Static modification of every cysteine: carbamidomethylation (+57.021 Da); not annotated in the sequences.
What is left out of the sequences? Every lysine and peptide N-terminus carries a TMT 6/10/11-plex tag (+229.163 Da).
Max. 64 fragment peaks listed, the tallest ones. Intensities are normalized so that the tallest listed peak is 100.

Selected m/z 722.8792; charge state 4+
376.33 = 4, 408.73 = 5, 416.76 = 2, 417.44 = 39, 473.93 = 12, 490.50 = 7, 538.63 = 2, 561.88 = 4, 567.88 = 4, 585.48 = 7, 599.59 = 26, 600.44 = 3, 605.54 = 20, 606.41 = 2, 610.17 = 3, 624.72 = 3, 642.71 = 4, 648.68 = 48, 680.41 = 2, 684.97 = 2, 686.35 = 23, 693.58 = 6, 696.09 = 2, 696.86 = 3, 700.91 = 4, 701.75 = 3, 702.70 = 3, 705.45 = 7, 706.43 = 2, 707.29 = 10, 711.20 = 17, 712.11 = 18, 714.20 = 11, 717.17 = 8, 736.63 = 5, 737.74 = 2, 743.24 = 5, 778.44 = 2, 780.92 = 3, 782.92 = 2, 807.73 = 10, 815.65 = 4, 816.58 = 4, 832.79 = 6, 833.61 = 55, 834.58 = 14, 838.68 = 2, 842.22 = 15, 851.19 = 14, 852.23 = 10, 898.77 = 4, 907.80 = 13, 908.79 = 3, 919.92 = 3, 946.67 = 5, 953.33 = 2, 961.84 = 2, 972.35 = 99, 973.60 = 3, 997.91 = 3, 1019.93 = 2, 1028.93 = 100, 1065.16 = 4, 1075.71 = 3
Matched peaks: y1 +K 376.33, y2 +N 490.50, y3 +D 605.54, y4 +M 736.63, y5 +P 833.61, y5^2 417.44, y6 +L 946.67, y6^2 473.93, y7 +E 1075.71, b10^2 693.58, b12^2 +VE 807.73, b13^2 +S 851.19, b14^2 +I 907.80, b15^2 +E 972.35, b16^2 +L 1028.93, b13-H2O^2 842.22, y3 13C 606.41, y4 13C 737.74, y5 13C 834.58
Top candidate: IREYFGGFGEVESIELPMDNK
Conf.: very strong, 99%
Modified residues: only the fixed ones
Formula: C125[13C]8H204N28[15N]2O39S
Calculated mass: 2887.4832 Da
Mass error: +1.6 ppm
Explained intensity: 59%
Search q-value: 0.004
Protein: Heterogeneous nuclear ribonucleoprotein D0 (Hnrnpd, Q60668)
Location: 198-218
Precursor neutral mass: 2887.488 Da

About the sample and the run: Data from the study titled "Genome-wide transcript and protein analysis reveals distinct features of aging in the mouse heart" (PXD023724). Species sampled: Mus musculus. Sample conditions: strain: Diversity Outbred; material: heart; mixed in run: 10 mice of ages 6, 12 and 18 months, both sexes. Peptides were generated by digestion with trypsin. Fragmentation was carried out by CID, with Orbitrap Fusion as the instrument. Fragment m/z values are accurate only to about 0.5.